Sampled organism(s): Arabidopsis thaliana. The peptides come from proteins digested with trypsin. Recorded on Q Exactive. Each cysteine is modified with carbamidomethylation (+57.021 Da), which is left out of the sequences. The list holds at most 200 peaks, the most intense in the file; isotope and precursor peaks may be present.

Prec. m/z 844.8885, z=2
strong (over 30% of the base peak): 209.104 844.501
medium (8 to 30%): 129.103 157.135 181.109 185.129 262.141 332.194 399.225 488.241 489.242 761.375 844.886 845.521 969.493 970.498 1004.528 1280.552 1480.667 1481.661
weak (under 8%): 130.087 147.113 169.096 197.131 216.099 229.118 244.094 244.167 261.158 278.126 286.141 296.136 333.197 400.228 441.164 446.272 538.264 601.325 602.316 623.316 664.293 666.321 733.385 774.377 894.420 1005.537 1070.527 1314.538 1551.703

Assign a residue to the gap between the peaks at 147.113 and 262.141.
The gap comes to 115.028. The residue that fits is aspartate (D), residue mass 115.027.

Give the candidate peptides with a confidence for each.
HASIEQIDMCEIDK - 0.99

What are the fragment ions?
b(2): 209.104
a(2): 181.109
y(12): 1480.667
y(10): 1280.552
y(2): 262.141
y(1)-H2O: 129.103
parent^2+: 844.886
y(12) M+1: 1481.661
y(1): 147.113
b(3): 296.136
b(6): 666.321
b(11): 1314.538
y(13): 1551.703
b(3)-H2O: 278.126
b(5): 538.264
y(5): 664.293
y(1)-NH3: 130.087

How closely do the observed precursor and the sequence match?
Compared with the calculated m/z (844.8846), the error amounts to +4.7 ppm.